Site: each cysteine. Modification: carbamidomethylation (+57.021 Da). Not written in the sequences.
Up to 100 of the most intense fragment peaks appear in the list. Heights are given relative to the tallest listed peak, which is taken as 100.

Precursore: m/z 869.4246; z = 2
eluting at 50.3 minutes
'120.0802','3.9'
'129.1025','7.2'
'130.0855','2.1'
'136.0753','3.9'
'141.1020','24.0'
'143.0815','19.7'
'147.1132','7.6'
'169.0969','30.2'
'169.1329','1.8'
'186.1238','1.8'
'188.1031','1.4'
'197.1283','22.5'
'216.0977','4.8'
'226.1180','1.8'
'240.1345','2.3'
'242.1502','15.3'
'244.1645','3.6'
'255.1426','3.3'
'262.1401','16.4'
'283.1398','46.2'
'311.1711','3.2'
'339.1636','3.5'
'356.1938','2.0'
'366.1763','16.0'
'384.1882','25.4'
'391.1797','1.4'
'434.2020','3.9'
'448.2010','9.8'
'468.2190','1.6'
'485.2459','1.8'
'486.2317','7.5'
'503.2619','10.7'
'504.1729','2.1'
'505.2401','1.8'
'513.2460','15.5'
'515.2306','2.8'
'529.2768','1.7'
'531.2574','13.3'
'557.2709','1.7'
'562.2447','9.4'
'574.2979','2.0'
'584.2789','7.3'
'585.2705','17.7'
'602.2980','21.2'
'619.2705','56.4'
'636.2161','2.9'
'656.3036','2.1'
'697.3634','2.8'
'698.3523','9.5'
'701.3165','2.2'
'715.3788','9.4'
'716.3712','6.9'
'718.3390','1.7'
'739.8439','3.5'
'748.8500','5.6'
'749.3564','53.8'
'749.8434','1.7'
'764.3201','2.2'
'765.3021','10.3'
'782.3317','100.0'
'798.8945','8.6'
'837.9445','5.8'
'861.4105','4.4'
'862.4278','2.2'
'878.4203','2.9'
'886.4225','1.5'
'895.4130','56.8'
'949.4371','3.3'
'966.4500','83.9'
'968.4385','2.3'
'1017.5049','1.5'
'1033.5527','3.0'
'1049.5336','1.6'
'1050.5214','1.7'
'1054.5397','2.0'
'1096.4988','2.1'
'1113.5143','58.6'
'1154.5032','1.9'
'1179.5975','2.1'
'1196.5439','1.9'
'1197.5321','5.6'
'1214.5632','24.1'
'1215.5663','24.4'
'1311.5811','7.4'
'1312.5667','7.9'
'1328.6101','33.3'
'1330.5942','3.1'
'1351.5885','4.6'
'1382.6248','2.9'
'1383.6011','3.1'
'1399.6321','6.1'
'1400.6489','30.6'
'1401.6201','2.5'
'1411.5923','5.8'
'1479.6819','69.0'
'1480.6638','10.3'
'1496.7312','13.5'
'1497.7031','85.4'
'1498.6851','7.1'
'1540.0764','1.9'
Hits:
1. AAVPANTFAIYGNGEDK (confidence 99%)
Elemental formula: C77H116N20O26 | Calculated mass: 1736.8370 Da | Intensity explained: 66% | Bonds covered: 15 of 16 | Source protein: Nascent polypeptide-associated complex subunit beta (SMACR_02877, A0A8S8ZTW5) | Location: 83-99 | Protein's organism: Sordaria macrospora | Peptide ends: one end was not made by the enzyme | Order not fixed by the main ion series: none
Interpreted peaks: 120.0802 (immonium F), 129.1025 (y1-H2O), 130.0855 (y1-NH3), 136.0753 (immonium Y), 141.1020 (int(PA-CO)), 143.0815 (b2), 147.1132 (y1), 169.0969 (int(PA)), 169.1329 (int(VP-CO)), 188.1031 (int(NT-CO)), 197.1283 (int(VP)), 216.0977 (int(NT)), 242.1502 (b3), 262.1401 (y2), 283.1398 (int(PAN)), 384.1882 (int(PANT)), 391.1797 (y3), 434.2020 (int(ANTF)), 448.2010 (y4), 531.2574 (int(PANTF)), 557.2709 (y10^2), 562.2447 (y5), 619.2705 (y6), 656.3036 (y12-NH3^2), 739.8439 (y14-H2O^2), 748.8500 (y14^2), 764.3201 (y7-H2O), 765.3021 (y7-NH3), 782.3317 (y7), 895.4130 (y8), 949.4371 (y9-NH3), 966.4500 (y9), 1096.4988 (y10-NH3), 1113.5143 (y10), 1196.5439 (y11-H2O), 1197.5321 (y11-NH3), 1214.5632 (y11), 1215.5663 (y11 13C), 1311.5811 (y12-NH3), 1328.6101 (y12), 1382.6248 (y13-NH3), 1399.6321 (y13), 1479.6819 (y14-NH3), 1496.7312 (y14)

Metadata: The origin of the sample is Sordaria macrospora. Digestion: trypsin.